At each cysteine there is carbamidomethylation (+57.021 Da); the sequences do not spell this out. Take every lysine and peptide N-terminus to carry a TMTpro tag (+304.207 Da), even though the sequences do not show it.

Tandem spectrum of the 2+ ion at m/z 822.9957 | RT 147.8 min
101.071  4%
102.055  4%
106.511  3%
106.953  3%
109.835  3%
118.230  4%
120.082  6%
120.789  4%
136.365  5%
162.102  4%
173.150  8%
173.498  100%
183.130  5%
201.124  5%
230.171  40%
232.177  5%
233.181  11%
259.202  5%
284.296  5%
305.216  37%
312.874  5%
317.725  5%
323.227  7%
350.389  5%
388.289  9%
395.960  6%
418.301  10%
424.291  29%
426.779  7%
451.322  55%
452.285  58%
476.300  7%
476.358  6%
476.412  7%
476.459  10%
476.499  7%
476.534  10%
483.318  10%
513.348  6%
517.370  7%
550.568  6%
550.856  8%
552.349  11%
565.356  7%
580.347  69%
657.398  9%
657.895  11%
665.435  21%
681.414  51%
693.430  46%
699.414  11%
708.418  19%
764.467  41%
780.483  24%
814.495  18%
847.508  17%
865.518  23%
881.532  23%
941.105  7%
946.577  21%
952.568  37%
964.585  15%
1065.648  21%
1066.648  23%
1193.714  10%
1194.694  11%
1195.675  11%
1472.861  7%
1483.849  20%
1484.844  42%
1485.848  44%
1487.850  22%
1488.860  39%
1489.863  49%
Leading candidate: FQIATVTEK
Assignment confidence: 0.99
Next best: nothing close
Modified residues: only the fixed ones | Formula: C63[13C]14H127N13[15N]4O21 | Monoisotopic mass: 1643.9744 Da | Error: +1.5 ppm | Intensity explained: 49% | Species: Mus musculus | Observed mass: 1643.977 Da
Peak labels: 451.322 -> y1; 681.414 -> y3; 780.483 -> y4; 881.532 -> y5; 952.568 -> y6; 1065.648 -> y7; 1193.714 -> y8; 452.285 -> b1; 580.347 -> b2; 693.430 -> b3; 764.467 -> b4; 865.518 -> b5; 964.585 -> b6; 847.508 -> b5-18; 946.577 -> b6-18; 424.291 -> a1; 552.349 -> a2; 665.435 -> a3; 201.124 -> int(TV); 101.071 -> Imm-Q; 102.055 -> Imm-E; 120.082 -> Imm-F; 305.216 -> cleaved tag; 1066.648 -> y7 M+1

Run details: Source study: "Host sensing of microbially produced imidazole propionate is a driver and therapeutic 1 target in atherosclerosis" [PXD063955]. Sampled organism(s): Mus musculus. Proteins were proteolysed with trypsin. Instrument used: Orbitrap Fusion. Fragmentation used: HCD.